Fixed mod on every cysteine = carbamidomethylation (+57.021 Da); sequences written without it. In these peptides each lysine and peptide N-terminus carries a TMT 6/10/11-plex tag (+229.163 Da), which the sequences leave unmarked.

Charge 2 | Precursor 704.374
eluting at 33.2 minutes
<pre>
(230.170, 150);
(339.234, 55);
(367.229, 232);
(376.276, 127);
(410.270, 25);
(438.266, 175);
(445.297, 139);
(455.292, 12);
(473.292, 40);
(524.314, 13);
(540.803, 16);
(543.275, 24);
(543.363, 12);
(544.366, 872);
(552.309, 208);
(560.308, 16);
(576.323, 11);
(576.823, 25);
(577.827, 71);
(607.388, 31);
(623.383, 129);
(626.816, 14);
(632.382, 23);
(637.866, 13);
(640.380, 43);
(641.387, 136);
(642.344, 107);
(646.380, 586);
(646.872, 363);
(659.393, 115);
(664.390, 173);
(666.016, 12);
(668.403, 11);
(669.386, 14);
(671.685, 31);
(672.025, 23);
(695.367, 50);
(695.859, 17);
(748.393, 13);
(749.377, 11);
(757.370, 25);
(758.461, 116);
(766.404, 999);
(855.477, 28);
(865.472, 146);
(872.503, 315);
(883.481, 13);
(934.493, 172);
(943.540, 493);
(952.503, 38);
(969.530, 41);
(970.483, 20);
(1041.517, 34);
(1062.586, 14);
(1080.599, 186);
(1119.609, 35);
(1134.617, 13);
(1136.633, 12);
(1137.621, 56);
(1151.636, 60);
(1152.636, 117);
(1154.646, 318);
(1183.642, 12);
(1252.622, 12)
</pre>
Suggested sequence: HANVDVS(ph)K
Posterior probability: 99%
Formula: C52[13C]8H101N14[15N]2O20P
Theoretical neutral mass: 1406.7325 Da
Share of listed intensity explained: 63%
Bonds covered: 7 of 7
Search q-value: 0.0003
Organism: Plasmodium falciparum
Measured neutral mass: 1406.733 Da
Residues whose order the peaks leave open: none
Explained peaks: 766.404 is b5 | 544.366 is y3-H3PO4 | 943.540 is y7-H3PO4 | 872.503 is y6-H3PO4 | 367.229 is b1 | 552.309 is b3 | 438.266 is b2 | 934.493 is b7-H3PO4 | 230.170 is whole tag | 865.472 is b6 | 445.297 is y2-H3PO4 | 376.276 is y1 | 758.461 is y5-H3PO4 | 659.393 is y4-H3PO4 | 642.344 is y3 | 339.234 is a1 | 695.367 is precursor-H2O^2+ | 1041.517 is y7 | 757.370 is y4 | 410.270 is a2 | 543.275 is y2 | 970.483 is y6 | 695.859 is precursor-NH3^2+ | 748.393 is b5-H2O | 524.314 is a3 | 749.377 is b5-NH3

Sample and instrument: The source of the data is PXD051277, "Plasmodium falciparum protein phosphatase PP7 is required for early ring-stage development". Taxon: Plasmodium falciparum 3D7. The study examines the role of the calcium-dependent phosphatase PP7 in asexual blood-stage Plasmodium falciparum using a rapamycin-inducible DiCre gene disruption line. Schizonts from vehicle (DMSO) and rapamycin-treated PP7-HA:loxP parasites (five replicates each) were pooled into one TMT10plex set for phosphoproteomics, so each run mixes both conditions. Protease used: trypsin. Fragmentation: CID; instrument: Orbitrap Eclipse.